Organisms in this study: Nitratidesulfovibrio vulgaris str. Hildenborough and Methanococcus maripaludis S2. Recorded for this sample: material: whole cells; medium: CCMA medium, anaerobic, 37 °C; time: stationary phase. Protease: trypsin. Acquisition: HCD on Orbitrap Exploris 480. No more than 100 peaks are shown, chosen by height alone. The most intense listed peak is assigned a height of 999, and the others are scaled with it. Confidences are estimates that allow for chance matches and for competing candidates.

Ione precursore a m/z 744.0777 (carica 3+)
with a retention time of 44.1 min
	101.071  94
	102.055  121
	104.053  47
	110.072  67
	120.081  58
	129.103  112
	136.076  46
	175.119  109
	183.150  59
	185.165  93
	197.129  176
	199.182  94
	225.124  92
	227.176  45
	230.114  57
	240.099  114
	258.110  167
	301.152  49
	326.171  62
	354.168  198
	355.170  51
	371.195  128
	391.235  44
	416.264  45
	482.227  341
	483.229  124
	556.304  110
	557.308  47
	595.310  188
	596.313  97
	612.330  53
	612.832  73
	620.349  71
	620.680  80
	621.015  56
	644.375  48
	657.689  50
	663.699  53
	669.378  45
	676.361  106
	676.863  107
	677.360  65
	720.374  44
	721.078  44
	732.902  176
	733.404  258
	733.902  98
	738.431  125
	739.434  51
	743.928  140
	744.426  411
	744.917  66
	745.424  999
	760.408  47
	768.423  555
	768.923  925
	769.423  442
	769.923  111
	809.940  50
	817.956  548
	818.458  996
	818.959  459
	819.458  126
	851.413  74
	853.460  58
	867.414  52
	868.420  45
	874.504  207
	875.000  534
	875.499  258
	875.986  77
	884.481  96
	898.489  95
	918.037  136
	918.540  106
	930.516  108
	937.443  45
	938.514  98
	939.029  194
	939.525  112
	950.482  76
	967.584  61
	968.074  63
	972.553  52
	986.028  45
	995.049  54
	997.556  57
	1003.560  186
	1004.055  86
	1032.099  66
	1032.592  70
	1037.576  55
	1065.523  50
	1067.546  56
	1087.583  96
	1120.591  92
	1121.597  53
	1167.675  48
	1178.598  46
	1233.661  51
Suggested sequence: RALSEYMVLGIITNIPFHR (90%)
Formula: C102H164N28O26S
Calculated mass: 2229.2092 Da
Mass error: +0.9 ppm
Explained intensity: 9%
Bond coverage: 11 of 18
Protein match: Pyruvate carboxylase subunit A (pycA, Q6M0D0)
Protein's organism: Methanococcus maripaludis
Precursor neutral mass: 2229.211 Da
Fragment matches: 102.055 [imm E]; 104.053 [imm M]; 110.072 [imm H]; 120.081 [imm F]; 136.076 [imm Y]; 175.119 [y1]; 556.304 [y4]; 557.308 [y4 M+1]; 669.378 [y5]; 720.374 [b6]; 851.413 [b7]; 884.481 [y7]; 950.482 [b8]; 997.556 [y8]; 1037.576 [y18^2]; 1120.591 [b10]; 1121.597 [b10 M+1]; 1167.675 [y10]; 1233.661 [b11]